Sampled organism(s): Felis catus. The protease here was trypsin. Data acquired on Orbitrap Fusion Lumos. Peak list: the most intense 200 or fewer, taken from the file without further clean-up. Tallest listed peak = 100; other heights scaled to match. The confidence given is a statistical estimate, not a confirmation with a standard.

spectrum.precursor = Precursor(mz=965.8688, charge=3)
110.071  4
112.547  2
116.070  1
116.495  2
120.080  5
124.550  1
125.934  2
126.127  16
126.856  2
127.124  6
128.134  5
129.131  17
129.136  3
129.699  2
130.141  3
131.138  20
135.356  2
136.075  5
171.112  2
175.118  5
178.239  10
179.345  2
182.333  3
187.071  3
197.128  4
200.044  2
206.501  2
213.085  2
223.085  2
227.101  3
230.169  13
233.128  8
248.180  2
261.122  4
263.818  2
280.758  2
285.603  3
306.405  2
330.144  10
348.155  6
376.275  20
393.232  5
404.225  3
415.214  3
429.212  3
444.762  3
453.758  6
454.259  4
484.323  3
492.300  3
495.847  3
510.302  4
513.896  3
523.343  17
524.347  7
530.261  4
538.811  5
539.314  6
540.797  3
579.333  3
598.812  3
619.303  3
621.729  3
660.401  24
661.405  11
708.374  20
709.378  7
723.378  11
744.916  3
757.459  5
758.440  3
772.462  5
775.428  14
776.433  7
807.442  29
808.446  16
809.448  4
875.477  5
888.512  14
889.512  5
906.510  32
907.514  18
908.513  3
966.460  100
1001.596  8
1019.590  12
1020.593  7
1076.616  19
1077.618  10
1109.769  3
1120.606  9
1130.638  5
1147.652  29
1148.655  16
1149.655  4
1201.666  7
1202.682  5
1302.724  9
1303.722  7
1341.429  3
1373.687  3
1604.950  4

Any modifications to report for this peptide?
Yes. Modification(s): a TMT 6/10/11-plex tag on the N-terminus and a TMT 6/10/11-plex tag on K22.

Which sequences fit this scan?
[+229.1629]-YVSEVVIGAPYSVTAELLDHFK[+229.1629]
P(correct): 99%
Alternative assignments: none in contention

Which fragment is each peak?
376.28	y1
523.34	y2
660.40	y3
775.43	y4
888.51	y5
444.76	y5 2+
1001.60	y6
1130.64	y7
1201.67	y8
1302.72	y9
744.92	y11 2+
393.23	b1
492.30	b2
579.33	b3
708.37	b4
807.44	b5
906.51	b6
1019.59	b7
1076.62	b8
1147.65	b9
171.11	int(IG)
233.13	int(PY-CO)
261.12	int(PY)
330.14	int(PYS-H2O)
348.16	int(PYS)
619.30	int(PYSVTA)
110.07	imm(H)
120.08	imm(F)
136.08	imm(Y)
230.17	intact tag
126.13	reporter
127.12	reporter
128.13	reporter
129.13	reporter
129.14	reporter
130.14	reporter
131.14	reporter
524.35	y2 13C
661.41	y3 13C
709.38	b4 13C
776.43	y4 13C
808.45	b5 13C
809.45	b5 13C2
889.51	y5 13C
907.51	b6 13C
908.51	b6 13C2
1020.59	b7 13C
1077.62	b8 13C
1148.66	b9 13C
1149.66	b9 13C2
1303.72	y9 13C

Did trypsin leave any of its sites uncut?
Count: 0.

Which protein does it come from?
ethanolamine-phosphate cytidylyltransferase (PCYT2, A0ABI7YHN7), residues 280 to 301.

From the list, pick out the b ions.
b1, b2, b3, b4, b5, b6, b7, b8 and b9.

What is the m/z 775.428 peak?
You are looking at y4 at m/z 775.428, which corresponds to the last 4 residues (DHFK), charge 1+.